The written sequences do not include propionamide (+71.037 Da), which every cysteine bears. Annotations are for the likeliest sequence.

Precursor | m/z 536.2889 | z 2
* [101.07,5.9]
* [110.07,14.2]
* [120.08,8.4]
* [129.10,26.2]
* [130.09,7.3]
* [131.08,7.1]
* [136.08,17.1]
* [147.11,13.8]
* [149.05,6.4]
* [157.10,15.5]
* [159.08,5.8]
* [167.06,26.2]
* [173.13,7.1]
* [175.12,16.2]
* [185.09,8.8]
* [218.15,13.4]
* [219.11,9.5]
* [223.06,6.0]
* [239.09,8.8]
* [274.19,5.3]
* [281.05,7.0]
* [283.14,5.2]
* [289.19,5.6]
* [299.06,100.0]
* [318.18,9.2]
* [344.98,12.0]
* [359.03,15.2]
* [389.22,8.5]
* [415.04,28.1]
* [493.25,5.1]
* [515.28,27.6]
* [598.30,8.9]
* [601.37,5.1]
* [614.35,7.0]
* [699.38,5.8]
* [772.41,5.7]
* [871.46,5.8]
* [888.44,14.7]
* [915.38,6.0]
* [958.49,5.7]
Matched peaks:
y1 +K 147.11
y2 +A 218.15
y3 +A 289.19
y5 +PE 515.28
y6 +V 614.35
y8 +EQ 871.46
y9 +S 958.49
y1-18 129.10
y1-17 130.09
a2 173.13
Q immonium 101.07
First choice: LSEQVPEAAK
How sure: 0.99
Calculated monoisotopic mass: 1070.5608 Da
Precursor error: +2.3 ppm
Share of listed intensity explained: 24%
Backbone bonds with an ion: 7 of 9
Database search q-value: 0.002
Precursor neutral mass: 1070.563 Da
Cleavage: one end was not made by the enzyme
Stretches of unproven order: E3-Q4, P6-E7

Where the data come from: The digest was prepared with trypsin. Instrument | Q Exactive.